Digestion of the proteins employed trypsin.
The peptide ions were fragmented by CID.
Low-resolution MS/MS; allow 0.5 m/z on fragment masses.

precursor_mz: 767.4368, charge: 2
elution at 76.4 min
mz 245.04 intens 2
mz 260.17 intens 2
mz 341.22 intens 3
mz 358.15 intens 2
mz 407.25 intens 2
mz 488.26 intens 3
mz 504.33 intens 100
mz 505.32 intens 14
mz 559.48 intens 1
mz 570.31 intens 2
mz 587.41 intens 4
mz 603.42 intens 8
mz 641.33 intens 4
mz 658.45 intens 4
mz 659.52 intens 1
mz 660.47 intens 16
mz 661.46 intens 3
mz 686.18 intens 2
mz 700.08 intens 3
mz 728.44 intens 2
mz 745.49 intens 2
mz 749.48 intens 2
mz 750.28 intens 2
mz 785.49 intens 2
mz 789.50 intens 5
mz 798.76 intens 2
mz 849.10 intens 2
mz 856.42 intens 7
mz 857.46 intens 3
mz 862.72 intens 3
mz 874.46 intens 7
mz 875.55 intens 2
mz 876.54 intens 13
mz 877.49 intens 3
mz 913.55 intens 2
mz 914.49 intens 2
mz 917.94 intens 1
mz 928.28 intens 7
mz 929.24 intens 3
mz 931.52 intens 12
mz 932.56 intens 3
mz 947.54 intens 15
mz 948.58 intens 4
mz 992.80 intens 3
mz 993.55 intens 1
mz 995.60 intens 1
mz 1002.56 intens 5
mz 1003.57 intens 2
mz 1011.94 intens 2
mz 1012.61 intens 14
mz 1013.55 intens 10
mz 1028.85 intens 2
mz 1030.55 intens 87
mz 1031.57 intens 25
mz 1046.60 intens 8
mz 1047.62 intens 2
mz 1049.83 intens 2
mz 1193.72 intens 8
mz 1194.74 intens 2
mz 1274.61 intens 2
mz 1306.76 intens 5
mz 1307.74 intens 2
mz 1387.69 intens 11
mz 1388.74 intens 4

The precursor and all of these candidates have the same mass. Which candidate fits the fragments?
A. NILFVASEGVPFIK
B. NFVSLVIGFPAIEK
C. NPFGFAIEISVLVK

Candidate A.

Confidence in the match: firm, 99%
Peak labels: 341.22 (b(3)); 407.25 (y(3)); 488.26 (b(4)); 504.33 (y(4)); 505.32 (y(4) M+1); 570.31 (b(5)-NH3); 587.41 (b(5)); 603.42 (y(5)); 641.33 (b(6)-NH3); 658.45 (b(6)); 659.52 (b(6) M+1); 660.47 (y(6)); 661.46 (y(6) M+1); 745.49 (b(7)); 789.50 (y(7)); 856.42 (b(8)-H2O); 874.46 (b(8)); 875.55 (b(8) M+1); 876.54 (y(8)); 877.49 (y(8) M+1); 913.55 (b(9)-H2O); 931.52 (b(9)); 932.56 (b(9) M+1); 947.54 (y(9)); 948.58 (y(9) M+1); 1002.56 (a(10)); 1012.61 (b(10)-H2O); 1030.55 (b(10)); 1031.57 (b(10) M+1); 1046.60 (y(10)); 1047.62 (y(10) M+1); 1193.72 (y(11)); 1194.74 (y(11) M+1); 1306.76 (y(12)); 1307.74 (y(12) M+1); 1387.69 (b(13)); 1388.74 (b(13) M+1)